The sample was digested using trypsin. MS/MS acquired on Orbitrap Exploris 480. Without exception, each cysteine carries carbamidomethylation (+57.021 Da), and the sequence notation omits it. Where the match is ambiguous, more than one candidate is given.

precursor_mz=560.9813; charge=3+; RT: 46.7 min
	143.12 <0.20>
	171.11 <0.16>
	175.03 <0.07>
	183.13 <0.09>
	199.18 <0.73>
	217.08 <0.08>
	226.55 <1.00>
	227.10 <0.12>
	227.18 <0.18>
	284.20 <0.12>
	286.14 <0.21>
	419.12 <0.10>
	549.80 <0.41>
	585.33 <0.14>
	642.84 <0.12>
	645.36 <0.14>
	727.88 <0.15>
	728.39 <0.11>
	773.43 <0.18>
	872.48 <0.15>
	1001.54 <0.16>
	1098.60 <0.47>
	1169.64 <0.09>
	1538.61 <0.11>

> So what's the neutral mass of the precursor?
1679.922 Da, i.e. (m/z − 1.00728) × 3.

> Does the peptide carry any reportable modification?
No.

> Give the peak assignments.
  645.36 y6
  773.43 y7
  872.48 y8
  1001.54 y9
  1098.60 y10
  549.80 y10++
  1169.64 y11
  585.33 y11++
  642.84 y12++
  727.88 y14++
  227.18 b2
  284.20 b3
  199.18 a2
  143.12 internal-IG-CO
  171.11 internal-IG
  227.10 internal-PE
  286.14 internal-GID

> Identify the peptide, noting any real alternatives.
#1 LIGIDAPEVQTGSKPR (high)

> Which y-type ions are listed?
y6, y7, y8, y9, y10, y11, y12 and y14.

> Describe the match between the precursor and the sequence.
The calculated value is m/z 560.9808, and the resulting error is +0.9 ppm.

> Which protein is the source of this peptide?
Micrococcal nuclease-like nuclease (Ferpe_1997, H9UEV2), residues 274 to 289.

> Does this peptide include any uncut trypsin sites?
Zero missed sites.